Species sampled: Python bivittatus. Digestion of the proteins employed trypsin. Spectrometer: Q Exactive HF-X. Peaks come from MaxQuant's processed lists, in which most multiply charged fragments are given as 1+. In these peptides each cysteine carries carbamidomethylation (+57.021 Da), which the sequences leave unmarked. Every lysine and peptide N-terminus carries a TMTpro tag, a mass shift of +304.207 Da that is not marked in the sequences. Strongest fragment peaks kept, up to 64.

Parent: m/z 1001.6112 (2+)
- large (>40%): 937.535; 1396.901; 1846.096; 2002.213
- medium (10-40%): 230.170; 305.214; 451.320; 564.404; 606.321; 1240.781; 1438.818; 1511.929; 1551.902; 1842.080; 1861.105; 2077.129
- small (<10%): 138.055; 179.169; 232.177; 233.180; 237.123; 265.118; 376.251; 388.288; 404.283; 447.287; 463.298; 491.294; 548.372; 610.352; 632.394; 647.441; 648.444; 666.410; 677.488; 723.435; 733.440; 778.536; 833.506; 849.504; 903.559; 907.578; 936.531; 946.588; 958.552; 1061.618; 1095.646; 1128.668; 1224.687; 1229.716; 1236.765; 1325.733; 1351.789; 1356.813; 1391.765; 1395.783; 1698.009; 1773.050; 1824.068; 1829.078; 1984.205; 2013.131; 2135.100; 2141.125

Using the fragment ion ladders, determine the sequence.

The precursor at m/z 1001.6112 with charge 2+ has a neutral mass of 2001.208 Da.

y ions read from the C-terminal end; the starting point is water plus a proton (19.018):
y1 451.320: +432.302 = K(+304.21)
y2 564.404: +113.084 = L/I
y3 677.488: +113.084 = L/I
y4 778.536: +101.048 = T
y5 907.578: +129.042 = E
y7 1396.901: +489.323 = possibly G + K(+304.21) (order not shown)
y8 1511.929: +115.028 = D
Between the last y ion and the whole peptide (MH+): 490.29 = W with the terminal +304.21

Stepping through the b ions from the N-terminus, beginning from a proton (1.007):
b1 491.294: +490.287 = W with the terminal +304.21
b2 606.321: +115.027 = D
b4 1095.646: +489.325 = possibly G + K(+304.21) (order not shown)
b5 1224.687: +129.041 = E
b6 1325.733: +101.046 = T
b7 1438.818: +113.085 = L/I
b8 1551.902: +113.084 = L/I
Remainder from the last b ion to MH+ minus water: 432.30 = K(+304.21)

So far the sequence reads WD(489.325 Da)ETLLK, with masses in place of the unread parts. L stands for leucine or isoleucine, which have the same mass.

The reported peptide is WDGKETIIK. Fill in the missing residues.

489.325 Da is GK[TMTpro], whose residues add up to 489.324.
The whole peptide comes to 2001.208 Da, against 2001.208 measured.

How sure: 0.99
Peaks accounted for: 2002.21: precursor; 1396.90: y7; 451.32: y1; 606.32: b2; 1511.93: y8; 305.21: intact tag; 564.40: y2; 1551.90: b8; 1438.82: b7; 491.29: b1; 463.30: a1; 778.54: y4; 1224.69: b5; 1095.65: b4; 677.49: y3; 1325.73: b6; 907.58: y5